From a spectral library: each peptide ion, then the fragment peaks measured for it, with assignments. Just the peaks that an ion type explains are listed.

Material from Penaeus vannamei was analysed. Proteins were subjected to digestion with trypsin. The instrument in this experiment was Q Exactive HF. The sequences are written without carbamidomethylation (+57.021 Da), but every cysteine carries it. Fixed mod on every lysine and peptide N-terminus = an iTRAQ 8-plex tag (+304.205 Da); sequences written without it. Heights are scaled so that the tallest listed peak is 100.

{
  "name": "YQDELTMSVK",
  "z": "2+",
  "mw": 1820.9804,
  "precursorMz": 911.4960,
  "peakList": [[136.076, 14, "imm Y"], [440.276, 23, "a1"], [451.313, 100, "y1"], [468.271, 73, "b1"], [550.382, 18, "y2"], [596.329, 29, "b2"], [637.414, 31, "y3"], [711.358, 63, "b3"], [768.457, 17, "y4"], [812.408, 10, "a4"], [840.401, 47, "b4"], [869.510, 19, "y5"], [953.485, 35, "b5"], [1036.522, 20, "b6-H2O"], [1054.530, 23, "b6"], [1111.635, 11, "y7"], [1185.570, 12, "b7"], [1254.592, 18, "b8-H2O"], [1272.610, 12, "b8"], [1353.666, 18, "b9-H2O"], [1354.691, 21, "y9"]]
}
Confidence in the match: 99%

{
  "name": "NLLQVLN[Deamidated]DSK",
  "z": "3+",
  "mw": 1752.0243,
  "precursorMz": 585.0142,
  "peakList": [[101.071, 24, "imm Q"], [242.149, 13, "int LQ"], [419.250, 47, "b1"], [451.314, 66, "y1"], [504.342, 13, "a2"], [532.336, 100, "b2"], [538.348, 50, "y2"], [645.420, 54, "b3"], [653.372, 21, "y3"], [768.401, 74, "y4"], [773.480, 95, "b4"], [872.548, 35, "b5"], [881.484, 25, "y5"]]
}
Confidence in the match: 99%

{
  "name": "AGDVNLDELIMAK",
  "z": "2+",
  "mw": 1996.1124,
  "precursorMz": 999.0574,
  "peakList": [[376.246, 55, "b1"], [433.267, 18, "b2"], [451.316, 100, "y1"], [522.354, 27, "y2"], [548.296, 61, "b3"], [653.394, 28, "y3"], [761.409, 20, "b5"], [874.498, 15, "b6"], [989.521, 29, "b7"], [990.545, 20, "p-NH3++"], [1118.564, 27, "b8"], [1231.656, 26, "b9"], [1344.736, 18, "b10"]]
}
Confidence in the match: 99%

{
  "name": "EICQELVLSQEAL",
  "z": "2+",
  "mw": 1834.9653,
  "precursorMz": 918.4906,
  "peakList": [[132.102, 26, "y1"], [434.251, 70, "b1"], [547.341, 39, "b2"], [964.467, 98, "b5"], [1077.554, 100, "b6"], [1176.621, 76, "b7"], [1289.703, 29, "b8"]]
}
Confidence in the match: 99%